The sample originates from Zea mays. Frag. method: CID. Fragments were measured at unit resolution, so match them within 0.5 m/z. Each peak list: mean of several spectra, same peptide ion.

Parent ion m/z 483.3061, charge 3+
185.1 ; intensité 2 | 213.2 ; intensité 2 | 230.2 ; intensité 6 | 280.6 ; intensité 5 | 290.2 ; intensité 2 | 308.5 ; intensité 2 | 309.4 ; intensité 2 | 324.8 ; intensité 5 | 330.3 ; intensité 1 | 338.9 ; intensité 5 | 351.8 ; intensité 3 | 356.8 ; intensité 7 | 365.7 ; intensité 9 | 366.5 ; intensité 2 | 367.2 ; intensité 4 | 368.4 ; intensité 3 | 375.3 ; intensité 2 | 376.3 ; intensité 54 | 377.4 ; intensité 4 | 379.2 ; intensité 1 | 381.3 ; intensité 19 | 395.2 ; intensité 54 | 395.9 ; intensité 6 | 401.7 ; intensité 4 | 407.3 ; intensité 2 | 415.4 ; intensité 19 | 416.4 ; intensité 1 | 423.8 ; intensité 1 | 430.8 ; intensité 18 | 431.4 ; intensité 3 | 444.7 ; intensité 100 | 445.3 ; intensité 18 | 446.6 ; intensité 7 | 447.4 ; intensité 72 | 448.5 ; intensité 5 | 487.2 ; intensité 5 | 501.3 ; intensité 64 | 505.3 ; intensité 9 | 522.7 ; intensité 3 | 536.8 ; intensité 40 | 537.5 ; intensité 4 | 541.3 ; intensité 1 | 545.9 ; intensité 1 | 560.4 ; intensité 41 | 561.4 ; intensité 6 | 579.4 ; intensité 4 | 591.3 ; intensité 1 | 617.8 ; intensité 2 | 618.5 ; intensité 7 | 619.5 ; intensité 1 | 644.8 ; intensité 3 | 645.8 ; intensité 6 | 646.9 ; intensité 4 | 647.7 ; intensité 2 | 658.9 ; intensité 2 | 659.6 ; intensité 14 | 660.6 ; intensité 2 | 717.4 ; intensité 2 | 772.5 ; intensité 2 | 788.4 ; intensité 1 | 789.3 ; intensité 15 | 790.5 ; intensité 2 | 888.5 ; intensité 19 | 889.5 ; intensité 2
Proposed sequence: [TMT6plex]-HDPPIVLAK[TMT6plex] - almost certain, 99%
Modifications: a TMT 6/10/11-plex tag on the N-terminus and a TMT 6/10/11-plex tag on K9; Explained intensity: 71%; Backbone bonds with an ion: 7 of 8; Species: Zea mays; Order not shown by the fragments: D2-P3
Peak assignments:
185.1 ; intensité 2 (?) | 213.2 ; intensité 2 (?) | 230.2 ; intensité 6 (?) | 280.6 ; intensité 5 (?) | 290.2 ; intensité 2 (?) | 308.5 ; intensité 2 (?) | 309.4 ; intensité 2 (?) | 324.8 ; intensité 5 (?) | 330.3 ; intensité 1 (?) | 338.9 ; intensité 5 (b4++) | 351.8 ; intensité 3 (?) | 356.8 ; intensité 7 (?) | 365.7 ; intensité 9 (?) | 366.5 ; intensité 2 (?) | 367.2 ; intensité 4 (b1) | 368.4 ; intensité 3 (?) | 375.3 ; intensité 2 (?) | 376.3 ; intensité 54 (y1) | 377.4 ; intensité 4 (y1 13C) | 379.2 ; intensité 1 (?) | 381.3 ; intensité 19 (?) | 395.2 ; intensité 54 (b5++) | 395.9 ; intensité 6 (?) | 401.7 ; intensité 4 (?) | 407.3 ; intensité 2 (?) | 415.4 ; intensité 19 (?) | 416.4 ; intensité 1 (?) | 423.8 ; intensité 1 (?) | 430.8 ; intensité 18 (?) | 431.4 ; intensité 3 (?) | 444.7 ; intensité 100 (b6++) | 445.3 ; intensité 18 (?) | 446.6 ; intensité 7 (?) | 447.4 ; intensité 72 (y2) | 448.5 ; intensité 5 (y2 13C) | 487.2 ; intensité 5 (?) | 501.3 ; intensité 64 (b7++) | 505.3 ; intensité 9 (?) | 522.7 ; intensité 3 (?) | 536.8 ; intensité 40 (b8++) | 537.5 ; intensité 4 (?) | 541.3 ; intensité 1 (?) | 545.9 ; intensité 1 (?) | 560.4 ; intensité 41 (y3) | 561.4 ; intensité 6 (y3 13C) | 579.4 ; intensité 4 (b3) | 591.3 ; intensité 1 (?) | 617.8 ; intensité 2 (?) | 618.5 ; intensité 7 (?) | 619.5 ; intensité 1 (?) | 644.8 ; intensité 3 (?) | 645.8 ; intensité 6 (?) | 646.9 ; intensité 4 (?) | 647.7 ; intensité 2 (?) | 658.9 ; intensité 2 (?) | 659.6 ; intensité 14 (y4) | 660.6 ; intensité 2 (y4 13C) | 717.4 ; intensité 2 (?) | 772.5 ; intensité 2 (y5) | 788.4 ; intensité 1 (?) | 789.3 ; intensité 15 (b5) | 790.5 ; intensité 2 (b5 13C) | 888.5 ; intensité 19 (b6) | 889.5 ; intensité 2 (b6 13C)